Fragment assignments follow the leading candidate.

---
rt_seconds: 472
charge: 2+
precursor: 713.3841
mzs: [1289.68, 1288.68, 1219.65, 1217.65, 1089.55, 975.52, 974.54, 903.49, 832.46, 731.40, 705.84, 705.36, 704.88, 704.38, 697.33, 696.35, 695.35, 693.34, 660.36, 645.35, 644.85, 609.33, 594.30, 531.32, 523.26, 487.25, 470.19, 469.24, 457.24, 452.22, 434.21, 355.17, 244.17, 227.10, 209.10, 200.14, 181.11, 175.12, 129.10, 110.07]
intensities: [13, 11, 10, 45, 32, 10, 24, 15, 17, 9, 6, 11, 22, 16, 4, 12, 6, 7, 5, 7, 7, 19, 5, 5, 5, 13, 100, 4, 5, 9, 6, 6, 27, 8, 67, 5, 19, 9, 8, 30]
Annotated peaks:
175.12 y1+
531.32 y5+
731.40 y7+
832.46 y8+
903.49 y9+
1089.55 y11+
1217.65 y12+
609.33 y12++
1288.68 y13+
644.85 y13++
209.10 b2+
452.22 b4+
523.26 b5+
594.30 b6+
695.35 b7+
434.21 b4-H2O+
181.11 a2+
200.14 internal AK
110.07 immonium H
645.35 y13++ isotope
1289.68 y13+ isotope
Call: HAKDAATAEATAIR
Probability correct: 0.99
Could also be: none in contention
Mods: none | Precursor mass error: +11.5 ppm | Matched intensity: 53% | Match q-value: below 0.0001 | Source protein: DUF459 domain-containing protein (C3Y92_12290, A0A4P6HRM4) | Residues the ladder does not order: A8-E9, A10-I13

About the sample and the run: Recorded for this sample: material: cells; genotype: wild type; treatment: electron donor: ethanol; dose: 20 mM; medium: sulfate basal medium with cobalt and vitamin B12; time: mid-exponential phase. Protease used: trypsin. Fragmentation by HCD; spectra measured on Orbitrap Exploris 480.